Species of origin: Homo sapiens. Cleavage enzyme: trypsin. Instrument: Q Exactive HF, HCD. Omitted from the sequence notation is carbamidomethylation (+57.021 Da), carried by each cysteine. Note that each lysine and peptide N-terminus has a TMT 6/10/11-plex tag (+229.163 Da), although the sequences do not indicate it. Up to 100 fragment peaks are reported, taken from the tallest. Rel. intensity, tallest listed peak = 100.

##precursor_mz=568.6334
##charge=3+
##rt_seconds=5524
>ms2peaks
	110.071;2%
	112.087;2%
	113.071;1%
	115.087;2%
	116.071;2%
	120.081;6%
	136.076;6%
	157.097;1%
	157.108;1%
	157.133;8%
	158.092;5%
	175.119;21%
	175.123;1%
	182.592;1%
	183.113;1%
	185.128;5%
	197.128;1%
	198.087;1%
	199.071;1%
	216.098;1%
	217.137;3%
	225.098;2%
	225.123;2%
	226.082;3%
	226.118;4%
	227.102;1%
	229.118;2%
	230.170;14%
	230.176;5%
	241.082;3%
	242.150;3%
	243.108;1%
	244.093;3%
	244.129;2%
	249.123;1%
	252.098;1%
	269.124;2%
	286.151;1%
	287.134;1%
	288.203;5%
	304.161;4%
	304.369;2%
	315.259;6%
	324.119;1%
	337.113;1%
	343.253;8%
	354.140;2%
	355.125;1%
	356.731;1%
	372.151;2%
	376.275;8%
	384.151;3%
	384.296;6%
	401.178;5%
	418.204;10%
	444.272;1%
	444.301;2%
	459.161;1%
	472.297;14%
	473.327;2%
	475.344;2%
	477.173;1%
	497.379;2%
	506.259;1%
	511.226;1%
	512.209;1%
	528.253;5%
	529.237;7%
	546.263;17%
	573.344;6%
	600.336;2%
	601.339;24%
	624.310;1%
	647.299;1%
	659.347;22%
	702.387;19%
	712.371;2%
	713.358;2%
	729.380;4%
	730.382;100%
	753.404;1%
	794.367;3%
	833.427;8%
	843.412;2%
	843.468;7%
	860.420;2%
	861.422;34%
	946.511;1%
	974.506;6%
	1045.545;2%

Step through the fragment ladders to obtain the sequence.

Given a precursor m/z of 568.6334 and a charge of 3+, the neutral mass equals 1702.878 Da.

The y series goes from the C-terminus, and its starting value is water plus a proton (19.018):
y1 175.119: +156.101 = R
y2 304.161: +129.042 = E
y3 418.204: +114.043 = N
y4 546.263: +128.059 = Q
y5 659.347: +113.084 = L/I
y7 843.468: +184.121 = possibly A + L/I (order not shown)
Taking the last y ion from MH+ leaves 860.42 = a stretch that the mass alone does not identify

b-ion ladder, read starting at the N-terminus, from a single proton (1.007):
b1 343.253: +342.246 = L/I with the terminal +229.16
b2 472.297: +129.044 = E
b3 601.339: +129.042 = E
b4 730.382: +129.043 = E
b5 861.422: +131.040 = M
b6 974.506: +113.084 = L/I
b7 1045.545: +71.039 = A

For the matched peptide, IEEEMLALQNER, the calculated mass is 1702.876 Da. Telling L from I takes more than these masses.

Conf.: 99%
Fragment assignments: 112.087 Imm-R-NH3, 157.108 y1-H2O, 157.133 internal LA-CO, 158.092 y1-NH3, 175.119 y1, 185.128 internal LA, 216.098 internal NE-CO, 226.082 internal NE-H2O, 230.170 tag ion, 242.150 internal LQ, 243.108 internal QN, 244.093 internal NE, 286.151 y2-H2O, 287.134 y2-NH3, 304.161 y2, 315.259 a1, 343.253 b1, 354.140 internal QNE-H2O, 372.151 internal QNE, 401.178 y3-NH3, 418.204 y3, 444.301 a2, 472.297 b2, 528.253 y4-H2O, 529.237 y4-NH3, 546.263 y4, 573.344 a3, 601.339 b3, 659.347 y5, 702.387 a4, 712.371 b4-H2O, 713.358 y6-NH3, 730.382 b4, 833.427 a5, 843.412 b5-H2O, 843.468 y7, 861.422 b5, 946.511 a6, 974.506 b6, 1045.545 b7